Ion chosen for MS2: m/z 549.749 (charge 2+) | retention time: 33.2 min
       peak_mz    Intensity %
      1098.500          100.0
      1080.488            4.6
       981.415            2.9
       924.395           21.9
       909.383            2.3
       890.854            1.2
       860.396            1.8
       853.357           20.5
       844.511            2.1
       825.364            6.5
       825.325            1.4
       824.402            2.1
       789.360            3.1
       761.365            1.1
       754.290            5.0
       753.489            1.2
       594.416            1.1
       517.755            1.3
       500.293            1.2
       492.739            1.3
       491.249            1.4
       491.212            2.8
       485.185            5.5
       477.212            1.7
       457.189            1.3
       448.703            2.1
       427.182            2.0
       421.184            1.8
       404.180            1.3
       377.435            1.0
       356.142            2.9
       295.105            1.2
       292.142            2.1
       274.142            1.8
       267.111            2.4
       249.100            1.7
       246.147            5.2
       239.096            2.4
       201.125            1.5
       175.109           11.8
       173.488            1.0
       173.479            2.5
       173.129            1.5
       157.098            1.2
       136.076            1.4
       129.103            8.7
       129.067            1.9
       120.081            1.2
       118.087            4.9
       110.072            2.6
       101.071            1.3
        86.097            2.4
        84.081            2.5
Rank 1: AM[Oxidation]HEPDGVAGV 0.99
Chemical formula: C45H71N13O17S; Cleavages seen: 6 of 10; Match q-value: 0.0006; Source protein: Serine/threonine-protein kinase ATR (ATR, Q13535); Organism: Homo sapiens; Order taken from the database: A1-H3, P5-G7
Fragment annotation: 118.087 is y1, 175.109 is y2, 246.147 is y3, 356.142 is b3, 485.185 is b4, 754.290 is b7, 853.357 is b8, 427.182 is b8 2+, 924.395 is b9, 981.415 is b10, 491.212 is b10 2+, 157.098 is y2-H2O, 292.142 is b3-CH4SO, 421.184 is b4-CH4SO, 789.360 is b8-CH4SO, 860.396 is b9-CH4SO, 457.189 is a4, 825.364 is a8, 517.755 is precursor-CH4SO 2+, 1098.500 is precursor, 110.072 is Imm-H

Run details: Derived from Homo sapiens. Conditions of this sample: run type: fraction series; strain: SK-N-MC expressing HLA-A*02:01; material: cells; health: Ewing sarcoma; treatment: untreated; extract: HLA class I peptides (bb7.2 immunoprecipitation); fraction: 4. Digestion: none; peptides measured without protease treatment. Spectra were acquired on Orbitrap Fusion.